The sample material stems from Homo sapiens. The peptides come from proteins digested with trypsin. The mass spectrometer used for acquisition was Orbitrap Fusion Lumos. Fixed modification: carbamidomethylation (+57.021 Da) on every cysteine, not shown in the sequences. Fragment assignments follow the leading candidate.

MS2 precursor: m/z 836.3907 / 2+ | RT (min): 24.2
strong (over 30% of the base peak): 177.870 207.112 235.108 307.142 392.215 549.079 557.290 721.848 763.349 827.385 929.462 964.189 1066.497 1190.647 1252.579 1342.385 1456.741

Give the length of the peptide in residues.
Residues: 13.

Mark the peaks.
307.142 -> y2+ +CK | 557.290 -> y4+ +HL | 929.462 -> y7+ +EKD | 1066.497 -> y8+ +H | 235.108 -> b2+ +YA | 1252.579 -> b10+ | 763.349 -> b12++ +LC | 207.112 -> a2+ | 827.385 -> prec-H2O++

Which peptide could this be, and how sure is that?
YALEEHEKDHLCK
Confidence in the match: 99%

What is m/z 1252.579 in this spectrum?
The peak at m/z 1252.579 is the ion b10+, which here means the first 10 residues (YALEEHEKDH), charge 1+.

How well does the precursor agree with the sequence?
Calculated m/z: 836.3934; error: -3.2 ppm.

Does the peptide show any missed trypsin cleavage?
Cleavage did not occur after K8; the total is 1.